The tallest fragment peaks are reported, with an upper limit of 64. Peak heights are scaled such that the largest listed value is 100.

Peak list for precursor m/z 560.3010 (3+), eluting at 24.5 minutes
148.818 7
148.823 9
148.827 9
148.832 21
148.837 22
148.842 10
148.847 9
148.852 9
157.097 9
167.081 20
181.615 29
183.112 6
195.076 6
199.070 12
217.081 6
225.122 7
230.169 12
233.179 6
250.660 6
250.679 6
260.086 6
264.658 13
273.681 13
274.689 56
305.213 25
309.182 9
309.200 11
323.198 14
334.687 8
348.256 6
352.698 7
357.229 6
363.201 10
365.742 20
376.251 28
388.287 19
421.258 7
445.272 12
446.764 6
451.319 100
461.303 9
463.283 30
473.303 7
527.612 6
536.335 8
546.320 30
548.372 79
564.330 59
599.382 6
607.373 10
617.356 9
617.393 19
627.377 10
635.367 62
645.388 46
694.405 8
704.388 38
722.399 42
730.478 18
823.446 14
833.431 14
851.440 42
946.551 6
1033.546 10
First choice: (tmtpro)-ASTASELS(ph)PK(tmtpro) (confident)
Mods: a TMTpro tag on the N-terminus, phosphorylation on S8 and a TMTpro tag on K10 | Bond coverage: 8 of 9 | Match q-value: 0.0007 | Protein match: MAP7 domain-containing protein 1 (MAP7D1, Q3KQU3) | Taxon: Homo sapiens | Residues the ladder does not order: L7-S8
Identified fragments: 451.319 y1+ +K(tmtpro), 548.372 y2+ +P, 274.689 y2++, 376.251 b1+ +(tmtpro)-A, 463.283 b2+ +S, 564.330 b3+ +T, 635.367 b4+ +A, 722.399 b5+ +S, 851.440 b6+ +E, 617.393 y3-H3PO4+, 309.200 y3-H3PO4++, 730.478 y4-H3PO4+, 365.742 y4-H3PO4++, 946.551 y6-H3PO4+, 445.272 b2-H2O+, 546.320 b3-H2O+, 617.356 b4-H2O+, 704.388 b5-H2O+, 833.431 b6-H2O+, 1033.546 b8-H3PO4+, 348.256 a1+, 536.335 a3+, 607.373 a4+, 694.405 a5+, 823.446 a6+, 199.070 int(SE-H2O), 217.081 int(SE), 305.213 whole tag

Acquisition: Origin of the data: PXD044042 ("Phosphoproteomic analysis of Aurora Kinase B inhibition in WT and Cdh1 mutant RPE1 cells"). The sample was taken from Homo sapiens. Protein digestion was performed with trypsin. Run on Orbitrap Eclipse, fragmented with HCD.